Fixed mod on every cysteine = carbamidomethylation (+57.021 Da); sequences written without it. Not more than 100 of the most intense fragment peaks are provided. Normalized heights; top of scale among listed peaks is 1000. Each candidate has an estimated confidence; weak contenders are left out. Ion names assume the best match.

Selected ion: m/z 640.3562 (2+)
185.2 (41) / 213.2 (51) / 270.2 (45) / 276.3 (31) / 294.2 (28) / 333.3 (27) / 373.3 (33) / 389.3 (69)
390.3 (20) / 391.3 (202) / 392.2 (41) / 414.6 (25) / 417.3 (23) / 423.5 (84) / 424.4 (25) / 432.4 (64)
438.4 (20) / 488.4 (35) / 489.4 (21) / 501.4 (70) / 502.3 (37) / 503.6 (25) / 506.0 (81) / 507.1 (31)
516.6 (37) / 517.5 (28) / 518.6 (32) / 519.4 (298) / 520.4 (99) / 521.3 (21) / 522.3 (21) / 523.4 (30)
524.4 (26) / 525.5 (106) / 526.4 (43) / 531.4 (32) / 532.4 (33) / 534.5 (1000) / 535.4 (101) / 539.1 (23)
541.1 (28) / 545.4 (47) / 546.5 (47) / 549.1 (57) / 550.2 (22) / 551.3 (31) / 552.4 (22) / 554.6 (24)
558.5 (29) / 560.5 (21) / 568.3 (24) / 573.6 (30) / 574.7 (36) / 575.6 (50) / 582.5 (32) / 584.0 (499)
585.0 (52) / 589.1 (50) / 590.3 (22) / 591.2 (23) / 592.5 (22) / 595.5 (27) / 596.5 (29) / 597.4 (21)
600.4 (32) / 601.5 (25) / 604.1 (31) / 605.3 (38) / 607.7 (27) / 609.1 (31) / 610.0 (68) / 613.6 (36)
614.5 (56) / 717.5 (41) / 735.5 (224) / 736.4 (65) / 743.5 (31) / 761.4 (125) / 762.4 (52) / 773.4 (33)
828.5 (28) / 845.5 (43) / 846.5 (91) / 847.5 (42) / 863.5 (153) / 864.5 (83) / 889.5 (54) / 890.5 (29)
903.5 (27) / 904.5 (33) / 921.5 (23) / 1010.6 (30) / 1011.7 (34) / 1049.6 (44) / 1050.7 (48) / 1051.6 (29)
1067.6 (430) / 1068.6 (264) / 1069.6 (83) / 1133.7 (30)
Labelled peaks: {"y2": 294.2, "y3": 391.3, "y4": 519.4, "y6": 735.5, "y7": 863.5, "y8": 1010.6, "y8 2+": 506.0, "y9": 1067.6, "y9 2+": 534.5, "y10 2+": 584.0, "b2": 213.2, "b3": 270.2, "b4": 417.3, "b5": 545.4, "b7": 761.4, "b8": 889.5, "b10": 1133.7, "y3-H2O": 373.3, "y6-H2O": 717.5, "y7-H2O": 845.5, "y7-NH3": 846.5, "y7-H2O 2+": 423.5, "y9-H2O": 1049.6, "y9-H2O 2+": 525.5, "b7-H2O": 743.5, "a2": 185.2, "a4": 389.3, "y3 isotope": 392.2, "y4 isotope": 520.4, "y6 isotope": 736.4, "b7 isotope": 762.4, "y7-NH3 isotope": 847.5, "y7 isotope": 864.5, "b8 isotope": 890.5, "y9 isotope": 1068.6}
Putative peptide: IVGFQTDKPFK, 99%
Chemical formula: C61H94N14O16
Monoisotopic mass: 1278.6972 Da
Precursor neutral mass: 1278.698 Da
Order taken from the database: T6-D7

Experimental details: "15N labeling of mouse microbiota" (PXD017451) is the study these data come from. Conditions of this sample: organism: Mus musculus gut microbiota; material: stool; treatment: 15N-labelled diet; mixture: labelled sample plus unlabelled day 0 reference. The proteins had been digested by trypsin. Instrument and fragmentation method: LTQ Orbitrap Elite, CID. Expect fragment mass errors of up to 0.5 m/z.